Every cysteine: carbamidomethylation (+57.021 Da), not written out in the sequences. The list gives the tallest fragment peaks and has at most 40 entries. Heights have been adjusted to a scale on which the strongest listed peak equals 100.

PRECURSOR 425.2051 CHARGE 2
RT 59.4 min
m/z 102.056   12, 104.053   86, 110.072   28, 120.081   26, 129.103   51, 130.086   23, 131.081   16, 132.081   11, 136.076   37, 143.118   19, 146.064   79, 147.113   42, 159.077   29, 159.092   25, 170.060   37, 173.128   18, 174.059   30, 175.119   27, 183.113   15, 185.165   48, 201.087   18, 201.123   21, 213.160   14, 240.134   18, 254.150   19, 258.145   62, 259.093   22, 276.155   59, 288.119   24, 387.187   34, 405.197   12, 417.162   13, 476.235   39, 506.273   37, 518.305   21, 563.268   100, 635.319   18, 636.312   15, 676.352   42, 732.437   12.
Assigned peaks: 147.113 [y(1)], 276.155 [y(2)], 405.197 [y(3)], 476.235 [y(4)], 563.268 [y(5)], 676.352 [y(6)], 174.059 [b(1)], 129.103 [y(1)-H2O], 130.086 [y(1)-NH3], 258.145 [y(2)-H2O], 387.187 [y(3)-H2O], 146.064 [a(1)], 131.081 [int SA-CO], 159.077 [int SA], 173.128 [int LS-CO], 183.113 [int LS-H2O], 201.087 [int AE], 201.123 [int LS], 259.093 [int EE], 288.119 [int SAE], 417.162 [int SAEE], 102.056 [Imm-E], 104.053 [Imm-M]
Suggested sequence: [Acetyl]-MLSAEEK
Match confidence: 99%
Modified residues: acetylation on the N-terminus | Theoretical neutral mass: 848.3950 Da | Precursor mass error: +0.8 ppm | Explained intensity: 67% | Bond coverage: 6 of 6 | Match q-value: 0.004 | Source protein: Hemoglobin fetal subunit beta (P02081) | Taxon: Bos taurus | Measured neutral mass: 848.396 Da

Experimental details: The study's record names Homo sapiens and Mus musculus. The sample: material: exosomes from cell culture supernatant; extract: sequential ultracentrifugation, tryptic digest. The peptides come from proteins digested with trypsin. Fragmentation: HCD.